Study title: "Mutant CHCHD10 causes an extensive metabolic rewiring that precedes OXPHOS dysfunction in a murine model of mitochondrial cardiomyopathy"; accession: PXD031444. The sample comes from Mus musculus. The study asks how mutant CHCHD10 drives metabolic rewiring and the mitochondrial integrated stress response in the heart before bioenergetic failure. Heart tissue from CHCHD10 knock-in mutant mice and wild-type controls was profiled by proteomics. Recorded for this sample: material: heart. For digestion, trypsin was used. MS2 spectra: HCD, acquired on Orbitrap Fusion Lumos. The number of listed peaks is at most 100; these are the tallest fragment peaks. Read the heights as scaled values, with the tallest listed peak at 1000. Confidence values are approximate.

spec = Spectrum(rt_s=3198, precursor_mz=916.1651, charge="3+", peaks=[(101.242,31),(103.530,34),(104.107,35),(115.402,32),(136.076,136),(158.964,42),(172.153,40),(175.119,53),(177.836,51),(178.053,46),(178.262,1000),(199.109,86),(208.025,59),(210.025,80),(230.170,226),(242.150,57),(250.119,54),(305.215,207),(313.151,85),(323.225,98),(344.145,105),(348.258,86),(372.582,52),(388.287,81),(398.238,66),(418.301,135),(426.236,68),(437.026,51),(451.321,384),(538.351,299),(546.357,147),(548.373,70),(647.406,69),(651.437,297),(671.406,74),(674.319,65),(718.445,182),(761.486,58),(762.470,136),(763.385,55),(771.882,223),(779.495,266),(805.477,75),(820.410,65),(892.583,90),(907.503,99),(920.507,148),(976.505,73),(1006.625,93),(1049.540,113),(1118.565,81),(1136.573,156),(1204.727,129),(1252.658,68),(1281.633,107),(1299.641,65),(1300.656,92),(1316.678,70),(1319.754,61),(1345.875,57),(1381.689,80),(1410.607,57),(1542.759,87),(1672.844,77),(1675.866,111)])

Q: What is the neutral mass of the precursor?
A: 2745.473 Da, obtained as 3 × (m/z − 1.00728).

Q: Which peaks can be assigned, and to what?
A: y1 +K(tmtpro) = 451.321, y2 +S = 538.351, y3 +L = 651.437, y4 +Q = 779.495, y5 +I = 892.583, y6 +N = 1006.625, y8 +PT = 1204.727, y9 +D = 1319.754, b2 +LQ = 242.150, b11 = 1542.759, b11++ = 771.882, b12++ +P = 820.410, y4-H2O = 761.486, y4-NH3 = 762.470, int PTN = 313.151, int PTNI = 426.236, Y immonium = 136.076, whole tag = 305.215

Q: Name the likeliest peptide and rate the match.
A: LQTASDESYK(tmtpro)DPTNIQLSK(tmtpro) (high)